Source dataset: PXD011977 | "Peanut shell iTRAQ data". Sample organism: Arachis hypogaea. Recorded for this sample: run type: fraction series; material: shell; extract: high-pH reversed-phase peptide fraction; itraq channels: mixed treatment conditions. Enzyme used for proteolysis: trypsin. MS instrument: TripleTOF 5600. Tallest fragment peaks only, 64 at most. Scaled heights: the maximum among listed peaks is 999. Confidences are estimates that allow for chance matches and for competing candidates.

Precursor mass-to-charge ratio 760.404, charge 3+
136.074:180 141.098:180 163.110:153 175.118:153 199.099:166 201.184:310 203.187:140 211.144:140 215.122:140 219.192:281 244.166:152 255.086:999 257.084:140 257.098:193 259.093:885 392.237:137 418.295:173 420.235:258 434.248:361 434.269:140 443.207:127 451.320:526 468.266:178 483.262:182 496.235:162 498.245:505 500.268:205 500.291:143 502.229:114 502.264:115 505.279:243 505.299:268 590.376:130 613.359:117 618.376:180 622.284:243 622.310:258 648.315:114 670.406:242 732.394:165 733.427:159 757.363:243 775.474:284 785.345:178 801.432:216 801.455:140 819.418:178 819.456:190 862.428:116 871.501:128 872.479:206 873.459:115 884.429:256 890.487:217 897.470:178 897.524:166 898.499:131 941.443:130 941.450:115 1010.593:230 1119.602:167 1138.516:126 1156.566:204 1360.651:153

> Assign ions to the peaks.
136.074 [Y immonium]; 175.118 [y1]; 392.237 [a1]; 420.235 [b1]; 483.262 [y4-NH3]; 500.291 [y4]; 613.359 [y5]; 622.310 [b3]; 884.429 [b5]; 897.524 [y9]; 941.450 [b6]; 1010.593 [y10]; 1138.516 [b8-H2O]

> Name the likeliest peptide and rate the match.
#1 [iTRAQ8plex]-DSDYVGSQIIGAVGIPVER [99%]

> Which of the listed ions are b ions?
b1, b3, b5 and b6.

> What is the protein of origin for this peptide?
Phospholipase D (Ahy_Scaffold1g106625, A0A444WQV1), residues 136 to 154.

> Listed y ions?
y1, y4, y5, y9 and y10.

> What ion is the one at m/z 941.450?
mz=941.450; ion=b6; description=the first 6 residues (DSDYVG), charge 1+